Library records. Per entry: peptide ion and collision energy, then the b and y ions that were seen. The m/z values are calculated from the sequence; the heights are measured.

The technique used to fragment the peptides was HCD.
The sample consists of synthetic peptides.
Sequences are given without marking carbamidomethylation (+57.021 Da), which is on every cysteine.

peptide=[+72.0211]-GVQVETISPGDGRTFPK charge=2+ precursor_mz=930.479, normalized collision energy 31
[130.05, 4] b(1)
[147.11, 187] y(1)
[229.12, 764] b(2)
[244.17, 307] y(2)
[357.18, 999] b(3)
[391.23, 6] y(3)
[456.25, 753] b(4)
[487.76, 4] y(9)(2+)
[531.27, 77] y(10)(2+)
[585.29, 248] b(5)
[638.34, 37] y(12)(2+)
[648.38, 55] y(5)
[686.34, 117] b(6)
[705.40, 176] y(6)
[752.39, 7] y(14)(2+)
[816.42, 26] y(15)(2+)
[1061.54, 380] y(10)
[1174.62, 157] y(11)
[1275.67, 93] y(12)
[1368.68, 13] b(13)
[1404.71, 62] y(13)
[1469.72, 3] b(14)
[1503.78, 8] y(14)

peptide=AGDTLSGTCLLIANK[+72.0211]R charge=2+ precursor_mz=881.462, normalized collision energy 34
[129.07, 179] b(2)
[175.12, 999] y(1)
[244.09, 231] b(3)
[345.14, 459] b(4)
[375.24, 92] y(2)
[458.22, 175] b(5)
[489.28, 345] y(3)
[560.32, 980] y(4)
[673.40, 746] y(5)
[786.48, 602] y(6)
[845.94, 177] y(15)(2+)
[899.57, 432] y(7)
[1217.67, 421] y(10)

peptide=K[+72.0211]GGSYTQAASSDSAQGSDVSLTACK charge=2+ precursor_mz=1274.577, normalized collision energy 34
[147.11, 321] y(1)
[258.14, 556] b(2)
[315.17, 999] b(3)
[402.20, 656] b(4)
[565.26, 292] b(5)
[666.31, 260] b(6)
[794.37, 292] b(7)
[865.41, 280] b(8)
[936.44, 211] b(9)
[1037.49, 418] y(10)

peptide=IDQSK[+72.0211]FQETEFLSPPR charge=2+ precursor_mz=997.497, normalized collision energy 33
[175.12, 287] y(1)
[229.12, 91] b(2)
[272.17, 64] y(2)
[357.18, 162] b(3)
[369.22, 972] y(3)
[444.21, 78] b(4)
[456.26, 551] y(4)
[569.34, 170] y(5)
[644.32, 49] b(5)
[716.41, 284] y(6)
[791.39, 26] b(6)
[845.45, 158] y(7)
[919.45, 38] b(7)
[946.50, 397] y(8)
[1048.49, 24] b(8)
[1075.54, 464] y(9)
[1203.60, 649] y(10)
[1278.58, 24] b(10)
[1350.67, 999] y(11)
[1550.78, 202] y(12)
[1637.82, 247] y(13)

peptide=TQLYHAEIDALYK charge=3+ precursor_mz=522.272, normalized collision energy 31
[147.11, 999] y(1)
[230.11, 813] b(2)
[310.18, 484] y(2)
[322.16, 148] b(5)(2+)
[343.20, 111] b(3)
[357.68, 39] b(6)(2+)
[423.26, 59] y(3)
[461.75, 29] y(8)(2+)
[494.30, 550] y(4)
[506.26, 96] b(4)
[530.28, 770] y(9)(2+)
[536.26, 74] b(9)(2+)
[571.78, 26] b(10)(2+)
[609.32, 329] y(5)
[611.81, 285] y(10)(2+)
[643.32, 85] b(5)
[668.35, 434] y(11)(2+)
[714.36, 87] b(6)
[722.41, 316] y(6)
[732.38, 41] y(12)(2+)
[843.40, 34] b(7)
[851.45, 426] y(7)
[922.49, 495] y(8)
[956.48, 21] b(8)
[1059.55, 156] y(9)
[1071.51, 8] b(9)

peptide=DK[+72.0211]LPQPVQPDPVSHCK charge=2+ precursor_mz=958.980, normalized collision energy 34
[147.11, 106] y(1)
[316.15, 999] b(2)
[429.23, 350] b(3)
[654.35, 84] b(5)

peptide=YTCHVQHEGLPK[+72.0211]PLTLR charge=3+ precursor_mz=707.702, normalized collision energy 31
[175.12, 999] y(1)
[265.12, 100] b(2)
[288.20, 368] y(2)
[300.20, 131] y(5)(2+)
[400.26, 14] y(6)(2+)
[448.78, 399] y(7)(2+)
[505.32, 9] y(8)(2+)
[599.39, 361] y(5)
[613.27, 12] b(10)(2+)
[799.50, 61] y(6)
[896.56, 425] y(7)
[1009.64, 8] y(8)
[1066.66, 55] y(9)
[1112.46, 27] b(9)
[1195.70, 14] y(10)

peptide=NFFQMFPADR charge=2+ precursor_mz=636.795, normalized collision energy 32
[175.12, 735] y(1)
[262.12, 691] b(2)
[361.18, 24] y(3)
[409.19, 508] b(3)
[432.71, 30] y(7)(2+)
[458.24, 999] y(4)
[537.25, 12] b(4)
[605.30, 880] y(5)
[736.34, 893] y(6)
[864.40, 711] y(7)
[1011.47, 780] y(8)

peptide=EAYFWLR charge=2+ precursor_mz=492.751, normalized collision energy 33
[175.12, 451] y(1)
[201.09, 107] b(2)
[288.20, 305] y(2)
[311.18, 48] y(4)(2+)
[364.15, 24] b(3)
[474.28, 999] y(3)
[621.35, 720] y(4)
[784.41, 582] y(5)
[855.45, 57] y(6)